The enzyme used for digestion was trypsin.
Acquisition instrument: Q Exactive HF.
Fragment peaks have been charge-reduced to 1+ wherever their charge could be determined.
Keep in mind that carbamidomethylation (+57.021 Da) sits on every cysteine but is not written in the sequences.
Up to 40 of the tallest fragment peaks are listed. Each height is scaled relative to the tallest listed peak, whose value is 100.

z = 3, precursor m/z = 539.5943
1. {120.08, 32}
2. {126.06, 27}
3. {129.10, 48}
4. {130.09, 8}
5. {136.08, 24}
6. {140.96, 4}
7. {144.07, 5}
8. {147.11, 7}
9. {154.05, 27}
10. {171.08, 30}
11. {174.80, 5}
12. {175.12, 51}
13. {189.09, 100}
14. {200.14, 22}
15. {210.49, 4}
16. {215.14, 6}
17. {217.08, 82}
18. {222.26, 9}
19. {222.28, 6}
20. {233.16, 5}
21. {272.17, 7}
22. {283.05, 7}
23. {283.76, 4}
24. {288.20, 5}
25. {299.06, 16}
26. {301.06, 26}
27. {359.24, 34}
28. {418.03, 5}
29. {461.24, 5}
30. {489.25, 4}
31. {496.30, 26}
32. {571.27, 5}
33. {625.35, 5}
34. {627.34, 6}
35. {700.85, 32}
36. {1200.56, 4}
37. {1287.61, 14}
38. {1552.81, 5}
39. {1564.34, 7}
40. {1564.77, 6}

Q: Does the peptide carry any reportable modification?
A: None to report.

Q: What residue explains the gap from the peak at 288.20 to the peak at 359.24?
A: The distance between the peaks is 71.04, which fits the residue mass of alanine (A), 71.04.

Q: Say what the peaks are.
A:
y1 +R: 175.12
y2 +I: 288.20
y3 +A: 359.24
y4 +H: 496.30
y5 +E: 625.35
y10: 1287.61
y11++ +L: 700.85
b2 +SE: 217.08
a2: 189.09
immonium F: 120.08

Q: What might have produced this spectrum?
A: SELFDRDEEHAIR (near certain)

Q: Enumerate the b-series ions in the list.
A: b2.